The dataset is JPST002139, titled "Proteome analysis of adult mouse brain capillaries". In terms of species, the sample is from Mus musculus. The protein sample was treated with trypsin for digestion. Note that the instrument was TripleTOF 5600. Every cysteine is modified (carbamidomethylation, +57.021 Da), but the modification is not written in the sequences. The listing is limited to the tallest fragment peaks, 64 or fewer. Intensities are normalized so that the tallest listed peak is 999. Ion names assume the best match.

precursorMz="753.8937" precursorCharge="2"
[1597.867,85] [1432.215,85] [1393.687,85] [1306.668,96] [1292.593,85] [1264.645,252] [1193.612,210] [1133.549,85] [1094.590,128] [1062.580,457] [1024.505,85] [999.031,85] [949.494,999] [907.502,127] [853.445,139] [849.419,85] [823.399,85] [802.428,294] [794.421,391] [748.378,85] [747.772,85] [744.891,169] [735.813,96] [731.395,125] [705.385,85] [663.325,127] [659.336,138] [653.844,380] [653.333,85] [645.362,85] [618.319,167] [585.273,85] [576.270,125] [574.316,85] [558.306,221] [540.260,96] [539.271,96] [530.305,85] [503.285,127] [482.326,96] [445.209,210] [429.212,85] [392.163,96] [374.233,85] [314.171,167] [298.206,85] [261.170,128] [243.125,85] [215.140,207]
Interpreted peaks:
mz,ion
374.23,y3 +INK
503.29,y4 +E
618.32,y5 +D
731.40,y6 +I
802.43,y7 +A
949.49,y8 +F
1062.58,y9 +L
1193.61,y10 +M
1264.65,y11 +A
1393.69,y12 +E
314.17,b3 +LEA
445.21,b4 +M
558.31,b5 +L
1133.55,b10
215.14,a2
744.89,prec-18^2+
Peptide call: LEAMLFAIDEINK
Certainty: 0.99
Elemental formula: C68H111N15O21S; Calculated monoisotopic mass: 1505.7800 Da; Mass error: -4.7 ppm; Share of listed intensity explained: 50%; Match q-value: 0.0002; Species: Mus musculus; Precursor neutral mass: 1505.773 Da; Residues the ladder does not order: I11-K13